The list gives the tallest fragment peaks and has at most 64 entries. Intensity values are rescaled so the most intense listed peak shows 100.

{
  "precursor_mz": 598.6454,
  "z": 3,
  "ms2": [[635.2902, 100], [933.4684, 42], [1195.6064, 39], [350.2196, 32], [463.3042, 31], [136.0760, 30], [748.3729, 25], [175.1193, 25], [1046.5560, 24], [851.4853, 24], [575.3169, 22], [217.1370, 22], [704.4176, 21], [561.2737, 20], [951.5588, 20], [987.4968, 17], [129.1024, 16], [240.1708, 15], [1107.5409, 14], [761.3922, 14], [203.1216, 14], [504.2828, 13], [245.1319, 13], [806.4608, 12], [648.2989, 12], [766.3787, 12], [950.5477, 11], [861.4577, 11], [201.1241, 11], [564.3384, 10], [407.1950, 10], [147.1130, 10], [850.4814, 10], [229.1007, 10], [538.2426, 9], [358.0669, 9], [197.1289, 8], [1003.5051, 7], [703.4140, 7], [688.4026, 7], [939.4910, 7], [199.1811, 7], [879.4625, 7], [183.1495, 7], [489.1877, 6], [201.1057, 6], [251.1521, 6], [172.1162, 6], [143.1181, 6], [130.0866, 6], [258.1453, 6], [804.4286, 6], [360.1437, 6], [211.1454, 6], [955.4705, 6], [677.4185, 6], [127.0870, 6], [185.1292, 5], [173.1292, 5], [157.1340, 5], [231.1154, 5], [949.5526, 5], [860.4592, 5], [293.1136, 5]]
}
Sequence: LVHIPEDELLPMMEK (prob. 99%)
Formula: C80H132N18O24S2 | Theoretical neutral mass: 1792.9103 Da | Mass error: +2.3 ppm | Share of listed intensity explained: 38% | Cleavages seen: 9 of 14 | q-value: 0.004
Ions assigned: 129.10 y1-H2O, 130.09 y1-NH3, 147.11 y1, 258.15 y2-H2O, 350.22 b3, 360.14 int PMM, 407.20 y3, 463.30 b4, 489.19 int PMME, 538.24 y4, 635.29 y5, 748.37 y6, 804.43 b7, 861.46 y7, 933.47 b8, 1046.56 b9

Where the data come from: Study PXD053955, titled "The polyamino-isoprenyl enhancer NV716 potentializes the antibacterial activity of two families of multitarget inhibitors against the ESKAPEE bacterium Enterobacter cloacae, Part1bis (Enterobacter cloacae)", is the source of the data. The biological material was derived from Enterobacter cloacae. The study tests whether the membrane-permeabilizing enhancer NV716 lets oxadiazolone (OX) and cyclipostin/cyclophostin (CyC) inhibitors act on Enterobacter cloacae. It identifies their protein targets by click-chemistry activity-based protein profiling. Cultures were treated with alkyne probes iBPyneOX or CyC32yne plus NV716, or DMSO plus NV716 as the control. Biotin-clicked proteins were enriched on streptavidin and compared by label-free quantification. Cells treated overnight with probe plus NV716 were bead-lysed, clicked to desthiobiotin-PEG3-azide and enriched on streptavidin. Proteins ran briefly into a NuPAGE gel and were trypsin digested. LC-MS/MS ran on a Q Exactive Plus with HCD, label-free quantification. Experimental condition: strain: ATCC 23355; material: cell lysate; extract: streptavidin enrichment of click-labelled proteins. Enzymatic digestion was performed using trypsin. The spectra were recorded on Q Exactive Plus. Where isotope peaks gave a fragment's charge, it was converted to its singly charged m/z.